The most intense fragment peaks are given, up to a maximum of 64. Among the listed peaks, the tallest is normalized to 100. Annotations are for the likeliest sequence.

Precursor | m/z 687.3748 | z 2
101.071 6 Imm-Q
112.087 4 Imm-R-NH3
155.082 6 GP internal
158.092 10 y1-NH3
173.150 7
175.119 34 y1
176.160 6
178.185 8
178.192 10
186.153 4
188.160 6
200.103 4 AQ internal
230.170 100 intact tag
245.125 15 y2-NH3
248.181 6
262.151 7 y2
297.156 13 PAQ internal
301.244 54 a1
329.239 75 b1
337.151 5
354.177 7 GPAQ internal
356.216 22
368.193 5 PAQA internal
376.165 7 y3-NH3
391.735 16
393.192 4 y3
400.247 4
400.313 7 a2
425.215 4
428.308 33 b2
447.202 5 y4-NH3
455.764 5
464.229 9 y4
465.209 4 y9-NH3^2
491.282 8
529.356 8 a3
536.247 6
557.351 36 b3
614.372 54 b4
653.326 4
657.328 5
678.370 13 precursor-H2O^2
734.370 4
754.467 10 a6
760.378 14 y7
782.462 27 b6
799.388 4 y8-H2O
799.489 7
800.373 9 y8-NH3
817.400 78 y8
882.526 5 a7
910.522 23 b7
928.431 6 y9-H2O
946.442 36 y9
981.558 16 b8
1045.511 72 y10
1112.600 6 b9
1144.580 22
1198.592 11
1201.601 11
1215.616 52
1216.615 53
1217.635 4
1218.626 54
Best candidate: (+229.16)-VVEGPAQAMSR
Confidence: 99%
Modified residues: a TMT 6/10/11-plex tag on the N-terminus; Chemical formula: C55[13C]4H101N16[15N]O18S; Bond coverage: 9 of 10; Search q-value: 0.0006; Protein match: Apolipoprotein L2 (APOL2, Q9BQE5); Protein's organism: Homo sapiens; Neutral mass: 1372.735 Da; Order taken from the database: P5-A6

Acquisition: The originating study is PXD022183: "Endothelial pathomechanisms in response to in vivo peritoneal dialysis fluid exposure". The specimen is from Homo sapiens. Protease for the digest: trypsin. Run on Q Exactive, fragmented with HCD.